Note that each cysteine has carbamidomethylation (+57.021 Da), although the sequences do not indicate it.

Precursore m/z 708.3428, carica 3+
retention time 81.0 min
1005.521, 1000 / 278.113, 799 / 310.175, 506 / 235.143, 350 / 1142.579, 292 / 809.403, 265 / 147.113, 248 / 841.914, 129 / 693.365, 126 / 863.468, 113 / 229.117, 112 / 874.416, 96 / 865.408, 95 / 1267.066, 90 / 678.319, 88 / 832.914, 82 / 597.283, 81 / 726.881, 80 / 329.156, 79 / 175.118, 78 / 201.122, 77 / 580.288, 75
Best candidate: GGYVEM(ox)TNIHPGAIEEVYK
Certainty: 0.90
Mods: oxidation on M6 | Elemental formula: C94H143N23O31S | Monoisotopic mass: 2122.0041 Da | Precursor neutral mass: 2122.007 Da | Order not shown by the fragments: G1-Y3, V4-E5, M6-I9, P11-V17
Assigned peaks: 147.11 -> y1; 310.18 -> y2; 1005.52 -> y9; 1142.58 -> y10; 809.40 -> y14++; 278.11 -> b3; 726.88 -> y13-H2O++; 865.41 -> y15-NH3++; 201.12 -> internal VE-CO; 229.12 -> internal VE; 597.28 -> internal PGAIEE

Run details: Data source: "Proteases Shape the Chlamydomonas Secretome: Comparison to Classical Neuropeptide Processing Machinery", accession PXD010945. This one is from Chlamydomonas reinhardtii. Sample details: material: soluble secretome of mating gametes; extract: SDS-PAGE gel slice, tryptic digest. Digestion was done with trypsin. Instrument for these spectra: Orbitrap Fusion.